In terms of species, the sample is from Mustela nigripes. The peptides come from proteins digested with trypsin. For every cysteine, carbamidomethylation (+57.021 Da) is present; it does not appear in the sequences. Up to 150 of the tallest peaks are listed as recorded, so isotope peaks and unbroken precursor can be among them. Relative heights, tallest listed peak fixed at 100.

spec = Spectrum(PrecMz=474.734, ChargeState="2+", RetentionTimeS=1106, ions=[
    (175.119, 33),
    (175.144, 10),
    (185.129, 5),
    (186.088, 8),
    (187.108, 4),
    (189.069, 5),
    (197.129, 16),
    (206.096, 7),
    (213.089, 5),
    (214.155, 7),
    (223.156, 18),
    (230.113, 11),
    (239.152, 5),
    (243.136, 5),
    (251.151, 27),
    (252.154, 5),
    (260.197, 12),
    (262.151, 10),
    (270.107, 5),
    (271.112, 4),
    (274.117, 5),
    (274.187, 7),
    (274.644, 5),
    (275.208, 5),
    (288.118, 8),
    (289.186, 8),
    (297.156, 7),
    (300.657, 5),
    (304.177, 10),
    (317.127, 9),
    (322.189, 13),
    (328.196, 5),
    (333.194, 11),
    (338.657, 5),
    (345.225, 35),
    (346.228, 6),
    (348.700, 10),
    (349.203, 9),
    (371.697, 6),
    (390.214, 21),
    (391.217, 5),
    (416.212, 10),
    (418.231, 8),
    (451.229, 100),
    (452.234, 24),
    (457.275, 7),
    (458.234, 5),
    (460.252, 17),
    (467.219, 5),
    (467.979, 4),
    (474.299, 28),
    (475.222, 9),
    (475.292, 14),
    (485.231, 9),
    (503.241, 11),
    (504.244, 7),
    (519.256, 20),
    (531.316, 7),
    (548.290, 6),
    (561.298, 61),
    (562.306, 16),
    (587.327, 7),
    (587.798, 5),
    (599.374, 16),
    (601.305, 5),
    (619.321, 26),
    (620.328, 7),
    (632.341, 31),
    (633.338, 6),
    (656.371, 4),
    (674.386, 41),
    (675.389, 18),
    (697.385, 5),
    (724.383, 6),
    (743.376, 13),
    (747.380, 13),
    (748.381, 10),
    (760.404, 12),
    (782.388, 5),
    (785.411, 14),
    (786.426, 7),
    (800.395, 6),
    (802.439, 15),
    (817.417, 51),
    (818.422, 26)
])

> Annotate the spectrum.
333.194 is y2+ +WK; 390.214 is y3+ +G; 519.256 is y4+ +E; 632.341 is y5+ +L; 760.404 is y6+ +Q; 817.417 is y7+ +G; 189.069 is b2+ +MG; 317.127 is b3+ +Q; 743.376 is y6-NH3+; 371.697 is y6-H2O++; 800.395 is y7-NH3+; 391.217 is y3+ isotope; 818.422 is y7+ isotope

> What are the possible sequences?
MGQLEGWK (99%)